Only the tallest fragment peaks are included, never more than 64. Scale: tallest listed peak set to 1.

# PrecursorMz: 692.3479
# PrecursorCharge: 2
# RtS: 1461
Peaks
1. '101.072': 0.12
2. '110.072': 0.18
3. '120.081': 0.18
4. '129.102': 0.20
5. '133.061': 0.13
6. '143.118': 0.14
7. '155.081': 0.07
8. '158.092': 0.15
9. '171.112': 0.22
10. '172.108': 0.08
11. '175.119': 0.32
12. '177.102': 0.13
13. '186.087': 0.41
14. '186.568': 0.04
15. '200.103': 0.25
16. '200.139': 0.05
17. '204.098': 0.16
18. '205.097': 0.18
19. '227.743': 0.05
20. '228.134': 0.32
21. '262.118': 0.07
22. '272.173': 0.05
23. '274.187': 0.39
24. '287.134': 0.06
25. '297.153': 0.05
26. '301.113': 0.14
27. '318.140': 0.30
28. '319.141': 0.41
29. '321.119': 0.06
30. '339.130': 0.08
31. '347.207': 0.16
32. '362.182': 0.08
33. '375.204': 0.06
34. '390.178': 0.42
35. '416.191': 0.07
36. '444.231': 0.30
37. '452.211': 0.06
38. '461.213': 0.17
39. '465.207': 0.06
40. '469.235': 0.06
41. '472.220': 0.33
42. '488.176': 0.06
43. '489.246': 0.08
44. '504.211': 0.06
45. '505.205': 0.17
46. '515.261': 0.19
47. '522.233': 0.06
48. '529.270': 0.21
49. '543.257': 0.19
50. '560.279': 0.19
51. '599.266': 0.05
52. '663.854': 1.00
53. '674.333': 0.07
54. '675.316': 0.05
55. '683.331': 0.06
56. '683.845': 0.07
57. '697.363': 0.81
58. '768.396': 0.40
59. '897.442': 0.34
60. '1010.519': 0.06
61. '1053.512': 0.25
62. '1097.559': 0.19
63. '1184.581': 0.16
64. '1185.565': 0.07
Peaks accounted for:
mz,ion
175.12,y_1 +R
375.20,y_3 +AE
529.27,y_5 +PG
697.36,y_7 +PA
768.40,y_8 +A
897.44,y_9 +E
1010.52,y_10 +L
1097.56,y_11 +S
1184.58,y_12 +S
200.10,b_2 +QA
287.13,b_3 +S
158.09,y_1-NH3
469.24,b_5-H2O
599.27,b_6-NH3
101.07,a_1
172.11,a_2
683.33,parent-H2O++
297.15,APGA internal
Sequences that fit: {"QASSLEAPAPGAER": "secure, 99%"}
Mods: none | Chemical formula: C57H94N18O22 | Calculated mass: 1382.6790 Da | Intensity explained: 30% | Bonds covered: 9 of 13 | From protein: RNA polymerase sigma-70 factor, ECF subfamily (MXAN_4662, Q1D3E5) | Protein's organism: Myxococcus xanthus | Precursor neutral mass: 1382.681 Da | Order not shown by the fragments: Q1-A2, P8-A9, P10-G11, A12-E13

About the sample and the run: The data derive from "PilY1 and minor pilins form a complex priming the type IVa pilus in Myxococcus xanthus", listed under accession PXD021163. Sample source (organism): Myxococcus xanthus DK 1622. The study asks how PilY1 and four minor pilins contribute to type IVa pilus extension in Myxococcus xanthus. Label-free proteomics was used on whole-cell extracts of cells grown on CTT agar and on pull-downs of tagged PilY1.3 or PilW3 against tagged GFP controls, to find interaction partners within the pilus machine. Recorded for this sample: strain: DK1622 derivative. The digest was prepared with trypsin. These spectra were measured on Q Exactive.